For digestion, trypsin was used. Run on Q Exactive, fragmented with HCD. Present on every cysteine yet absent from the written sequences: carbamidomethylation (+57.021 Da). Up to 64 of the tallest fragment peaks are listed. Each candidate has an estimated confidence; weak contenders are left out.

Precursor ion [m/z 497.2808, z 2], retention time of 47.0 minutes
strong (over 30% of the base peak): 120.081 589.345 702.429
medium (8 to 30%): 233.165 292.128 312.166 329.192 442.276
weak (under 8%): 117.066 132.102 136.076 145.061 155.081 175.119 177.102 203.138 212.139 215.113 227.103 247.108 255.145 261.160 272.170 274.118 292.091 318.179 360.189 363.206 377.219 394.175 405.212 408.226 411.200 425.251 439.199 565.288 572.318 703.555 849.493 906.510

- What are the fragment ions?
  F immonium: 120.081
y5: 589.345
y6: 702.429
b3: 292.128
y4: 442.276
y3: 329.192
internal FI-28: 233.165
y3-17: 312.166
internal FI: 261.160
y1: 175.119
y2-17: 255.145
y7: 849.493
b2: 145.061
y2: 272.170
y7^2: 425.251
a4: 377.219
b4: 405.212
a2: 117.066
y5-17: 572.318
internal GFI: 318.179
b3-18: 274.118
internal GP: 155.081
y8: 906.510
internal FIF: 408.226

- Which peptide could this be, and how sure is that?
  1. SGFIFIGPR (very strong, 99%)